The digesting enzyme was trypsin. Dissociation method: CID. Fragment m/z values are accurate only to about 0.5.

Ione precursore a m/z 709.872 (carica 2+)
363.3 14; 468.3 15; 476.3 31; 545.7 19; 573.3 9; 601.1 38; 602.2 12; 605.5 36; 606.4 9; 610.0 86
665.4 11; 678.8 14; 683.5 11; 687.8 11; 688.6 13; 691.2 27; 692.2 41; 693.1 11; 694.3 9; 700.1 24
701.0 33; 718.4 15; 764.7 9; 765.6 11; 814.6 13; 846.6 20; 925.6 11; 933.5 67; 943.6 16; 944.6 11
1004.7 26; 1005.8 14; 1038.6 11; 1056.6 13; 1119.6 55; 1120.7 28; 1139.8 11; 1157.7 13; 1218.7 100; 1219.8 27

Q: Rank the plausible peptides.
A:
- TVVDASQLELTDK | high, 99%

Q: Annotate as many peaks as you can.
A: 363.3 -> y3, 468.3 -> b5-H2O, 476.3 -> y4, 573.3 -> b6, 601.1 -> y11-H2O²⁺, 605.5 -> y5, 606.4 -> y5 M+1, 610.0 -> y11²⁺, 683.5 -> b7-H2O, 701.0 -> parent-H2O²⁺, 718.4 -> y6, 814.6 -> b8, 846.6 -> y7, 925.6 -> b9-H2O, 933.5 -> y8, 943.6 -> b9, 944.6 -> b9 M+1, 1004.7 -> y9, 1005.8 -> y9 M+1, 1038.6 -> b10-H2O, 1056.6 -> b10, 1119.6 -> y10, 1120.7 -> y10 M+1, 1139.8 -> b11-H2O, 1157.7 -> b11, 1218.7 -> y11, 1219.8 -> y11 M+1

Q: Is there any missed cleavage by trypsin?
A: None present.

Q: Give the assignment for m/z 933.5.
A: That's y8 at m/z 933.5, in other words the last 8 residues (SQLELTDK), charge 1+.

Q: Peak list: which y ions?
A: y3, y4, y5, y6, y7, y8, y9, y10 and y11.

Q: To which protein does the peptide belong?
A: Small ribosomal subunit protein uS5 (rpsE, A0A1M5ZT43, Butyrivibrio fibrisolvens), residues 4 to 16.